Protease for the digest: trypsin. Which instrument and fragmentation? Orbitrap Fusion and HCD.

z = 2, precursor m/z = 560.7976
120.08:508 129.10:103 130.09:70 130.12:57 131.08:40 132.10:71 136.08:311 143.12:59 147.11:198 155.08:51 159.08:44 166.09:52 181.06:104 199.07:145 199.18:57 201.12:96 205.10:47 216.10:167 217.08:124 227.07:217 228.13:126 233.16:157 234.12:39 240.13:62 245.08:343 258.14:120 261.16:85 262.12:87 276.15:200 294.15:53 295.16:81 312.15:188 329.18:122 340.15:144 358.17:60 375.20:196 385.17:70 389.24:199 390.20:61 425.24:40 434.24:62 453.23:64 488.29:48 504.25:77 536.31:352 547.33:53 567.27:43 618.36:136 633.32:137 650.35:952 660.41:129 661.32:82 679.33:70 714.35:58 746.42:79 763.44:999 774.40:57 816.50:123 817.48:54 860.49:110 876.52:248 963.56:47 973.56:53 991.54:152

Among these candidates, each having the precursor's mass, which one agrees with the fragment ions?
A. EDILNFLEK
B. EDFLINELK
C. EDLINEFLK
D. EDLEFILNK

Candidate A, EDILNFLEK.

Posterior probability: 99%
Peak labels: 147.11 y1, 276.15 y2, 389.24 y3, 536.31 y4, 650.35 y5, 763.44 y6, 876.52 y7, 991.54 y8, 245.08 b2, 358.17 b3, 129.10 y1-18, 130.09 y1-17, 258.14 y2-18, 633.32 y5-17, 746.42 y6-17, 227.07 b2-18, 340.15 b3-18, 453.23 b4-18, 567.27 b5-18, 714.35 b6-18, 217.08 a2, 228.13 int. LN, 233.16 int. FL-28, 234.12 int. NF-28, 261.16 int. FL, 262.12 int. NF, 375.20 int. LNF, 390.20 int. FLE, 488.29 int. ILNF, 504.25 int. NFLE, 120.08 Imm-F